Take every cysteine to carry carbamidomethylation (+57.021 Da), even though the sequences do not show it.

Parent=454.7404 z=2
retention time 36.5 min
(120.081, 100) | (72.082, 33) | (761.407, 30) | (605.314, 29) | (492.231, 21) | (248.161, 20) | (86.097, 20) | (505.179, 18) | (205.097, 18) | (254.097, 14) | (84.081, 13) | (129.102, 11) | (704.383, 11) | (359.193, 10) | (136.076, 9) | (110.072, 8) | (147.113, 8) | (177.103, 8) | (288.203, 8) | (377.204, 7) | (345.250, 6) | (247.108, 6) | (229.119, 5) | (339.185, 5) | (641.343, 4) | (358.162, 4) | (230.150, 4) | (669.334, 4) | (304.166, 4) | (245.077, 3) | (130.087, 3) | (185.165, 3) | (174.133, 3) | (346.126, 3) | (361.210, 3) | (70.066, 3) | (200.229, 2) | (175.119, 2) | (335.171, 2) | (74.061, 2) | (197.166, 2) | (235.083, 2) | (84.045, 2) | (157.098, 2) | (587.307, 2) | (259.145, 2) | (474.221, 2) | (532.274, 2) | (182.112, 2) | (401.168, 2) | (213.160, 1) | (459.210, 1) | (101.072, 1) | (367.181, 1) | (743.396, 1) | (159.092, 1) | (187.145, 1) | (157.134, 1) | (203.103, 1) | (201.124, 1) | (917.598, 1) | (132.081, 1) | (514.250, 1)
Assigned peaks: 147.113 (y1+ +K) | 248.161 (y2+ +T) | 377.204 (y3+ +E) | 492.231 (y4+ +D) | 605.314 (y5+ +I) | 704.383 (y6+ +V) | 761.407 (y7+ +G) | 205.097 (b2+ +FG) | 304.166 (b3+ +V) | 532.274 (b5+ +ID) | 129.102 (y1-H2O+) | 130.087 (y1-NH3+) | 230.150 (y2-H2O+) | 359.193 (y3-H2O+) | 474.221 (y4-H2O+) | 587.307 (y5-H2O+) | 743.396 (y7-H2O+) | 177.103 (a2+) | 157.098 (GV internal) | 185.165 (VI-CO internal) | 201.124 (ID-CO internal) | 213.160 (VI internal) | 229.119 (ID internal) | 245.077 (DE internal) | 346.126 (DET internal) | 358.162 (IDE internal) | 459.210 (IDET internal) | 72.082 (V immonium) | 74.061 (T immonium) | 84.045 (E-H2O immonium) | 84.081 (K-NH3 immonium) | 86.097 (L/I immonium) | 120.081 (F immonium)
Best candidate: FGVIDETK, very strong
Formula: C41H65N9O14 | Calculated mass: 907.4651 Da | Mass error: +1.3 ppm | Share of listed intensity explained: 76% | Bond coverage: 7 of 7 | Protein: Ribose/galactose/methyl galactoside import ATP-binding protein (mglA, A0A0B7GQP1) | Residues: 110-117 | Observed mass: 907.466 Da | Order not shown by the fragments: none

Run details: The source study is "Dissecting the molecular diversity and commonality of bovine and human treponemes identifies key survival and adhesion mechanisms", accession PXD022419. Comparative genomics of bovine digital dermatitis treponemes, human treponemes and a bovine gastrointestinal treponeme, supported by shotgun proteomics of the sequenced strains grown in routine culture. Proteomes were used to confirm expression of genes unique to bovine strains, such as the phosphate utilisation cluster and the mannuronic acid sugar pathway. Digestion enzyme: trypsin. MS used: Q Exactive.